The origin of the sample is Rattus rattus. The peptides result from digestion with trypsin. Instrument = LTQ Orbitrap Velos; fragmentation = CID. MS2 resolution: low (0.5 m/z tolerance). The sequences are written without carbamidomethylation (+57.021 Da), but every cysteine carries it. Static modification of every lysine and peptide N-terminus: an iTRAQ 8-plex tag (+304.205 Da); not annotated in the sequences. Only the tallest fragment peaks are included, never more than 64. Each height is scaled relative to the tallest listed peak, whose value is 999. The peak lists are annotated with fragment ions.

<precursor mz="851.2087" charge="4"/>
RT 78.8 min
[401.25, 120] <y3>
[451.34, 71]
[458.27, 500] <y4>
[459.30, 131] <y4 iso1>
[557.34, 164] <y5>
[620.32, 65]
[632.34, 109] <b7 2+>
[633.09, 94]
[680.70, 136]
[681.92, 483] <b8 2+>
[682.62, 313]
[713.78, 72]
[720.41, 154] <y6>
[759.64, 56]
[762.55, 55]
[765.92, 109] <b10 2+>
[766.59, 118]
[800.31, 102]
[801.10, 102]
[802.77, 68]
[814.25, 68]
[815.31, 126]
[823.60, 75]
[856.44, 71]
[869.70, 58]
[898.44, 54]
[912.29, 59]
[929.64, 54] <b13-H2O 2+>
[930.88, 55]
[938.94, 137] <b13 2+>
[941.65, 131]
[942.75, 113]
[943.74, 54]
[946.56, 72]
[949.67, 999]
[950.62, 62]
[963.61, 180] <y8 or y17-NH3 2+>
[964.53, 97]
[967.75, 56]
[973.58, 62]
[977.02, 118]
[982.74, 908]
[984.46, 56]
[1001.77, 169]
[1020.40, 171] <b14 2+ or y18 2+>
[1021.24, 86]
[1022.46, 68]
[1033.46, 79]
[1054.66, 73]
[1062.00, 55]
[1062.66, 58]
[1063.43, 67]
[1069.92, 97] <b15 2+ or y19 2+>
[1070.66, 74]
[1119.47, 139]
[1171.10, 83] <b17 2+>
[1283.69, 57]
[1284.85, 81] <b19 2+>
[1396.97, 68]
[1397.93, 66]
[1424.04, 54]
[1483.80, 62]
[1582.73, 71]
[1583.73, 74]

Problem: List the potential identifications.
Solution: KDGLGLAVPAPTFYVSDVENYVGPER - near certain, 99%

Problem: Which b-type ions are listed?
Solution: b7, b8, b10, b13, b17 and b19.

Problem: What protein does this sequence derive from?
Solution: Lysine-specific demethylase PHF2 (Phf2, A0A8I5ZVJ1, Rattus norvegicus), residues 360 to 385; number of other genes with the same peptide: 1.